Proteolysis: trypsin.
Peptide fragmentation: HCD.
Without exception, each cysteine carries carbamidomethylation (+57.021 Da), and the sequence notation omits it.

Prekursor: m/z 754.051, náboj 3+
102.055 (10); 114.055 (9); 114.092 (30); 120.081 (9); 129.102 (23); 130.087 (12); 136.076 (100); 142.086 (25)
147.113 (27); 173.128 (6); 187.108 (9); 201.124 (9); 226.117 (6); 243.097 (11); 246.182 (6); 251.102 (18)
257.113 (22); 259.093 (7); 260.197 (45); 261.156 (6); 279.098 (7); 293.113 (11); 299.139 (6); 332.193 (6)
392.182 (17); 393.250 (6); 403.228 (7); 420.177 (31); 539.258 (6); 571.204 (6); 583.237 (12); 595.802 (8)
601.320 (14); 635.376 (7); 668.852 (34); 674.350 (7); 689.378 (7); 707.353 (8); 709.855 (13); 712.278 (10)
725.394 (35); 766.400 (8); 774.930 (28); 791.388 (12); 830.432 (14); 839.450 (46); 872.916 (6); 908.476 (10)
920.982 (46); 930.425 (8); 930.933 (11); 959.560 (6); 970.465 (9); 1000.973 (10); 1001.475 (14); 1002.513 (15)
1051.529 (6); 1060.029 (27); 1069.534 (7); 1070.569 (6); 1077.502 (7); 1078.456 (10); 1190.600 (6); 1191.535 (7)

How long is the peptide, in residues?
It contains 19 residues.

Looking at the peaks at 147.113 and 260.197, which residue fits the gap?
A difference of 113.084 is observed; it matches leucine or isoleucine (L/I), residue mass 113.084.

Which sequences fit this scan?
[+42.0106]-VDYYEVLGVQRHASPEDIK (very high)

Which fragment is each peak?
102.055	immonium E
114.092	a1
129.102	y1-H2O
130.087	y1-NH3
136.076	immonium Y
142.086	b1
147.113	y1
251.102	internal DY-CO
257.113	b2
260.197	y2
279.098	internal DY
293.113	internal YE
392.182	a3
420.177	b3
571.204	internal DYYE
583.237	b4
601.320	y5
668.852	y12++
712.278	b5
725.394	y13++
774.930	y14++
839.450	y15++
920.982	y16++
1000.973	b17++
1001.475	b17++ isotope
1002.513	y17++
1060.029	y18++

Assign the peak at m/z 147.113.
The peak at m/z 147.113 is y1: the last residue (K), charge 1+.